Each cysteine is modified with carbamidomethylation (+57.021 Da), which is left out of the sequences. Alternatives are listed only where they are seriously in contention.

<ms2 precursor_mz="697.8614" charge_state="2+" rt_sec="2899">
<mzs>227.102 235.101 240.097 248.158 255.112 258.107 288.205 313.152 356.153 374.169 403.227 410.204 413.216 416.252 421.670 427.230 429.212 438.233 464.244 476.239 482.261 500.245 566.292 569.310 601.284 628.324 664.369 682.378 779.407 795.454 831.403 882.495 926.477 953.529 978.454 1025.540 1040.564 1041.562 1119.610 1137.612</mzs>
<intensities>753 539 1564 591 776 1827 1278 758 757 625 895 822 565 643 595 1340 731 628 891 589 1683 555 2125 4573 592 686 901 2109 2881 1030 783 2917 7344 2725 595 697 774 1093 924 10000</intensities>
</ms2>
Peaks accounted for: 248.16 y2+ +TK; 482.26 y4+ +SF; 682.38 y6+ +LS; 795.45 y7+ +L; 882.50 y8+ +S; 953.53 y9+ +A; 1040.56 y10+ +S; 1137.61 y11+ +P; 569.31 y11++; 258.11 b2+ +EQ; 464.24 y4-H2O+; 664.37 y6-H2O+; 1119.61 y11-H2O+; 240.10 b2-H2O+; 313.15 QPS internal
Proposed peptide: EQPSASLLSSFTK
Probability correct: 0.99
Other possibilities: none in contention
PTMs: none | Calculated mass: 1393.7089 Da | Error: -0.5 ppm | Matched intensity: 54% | Cleavages seen: 8 of 12 | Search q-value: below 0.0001 | Precursor neutral mass: 1393.708 Da

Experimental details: The sample under study is from Arabidopsis thaliana. The digest was prepared with trypsin. What were the spectra measured on? maXis.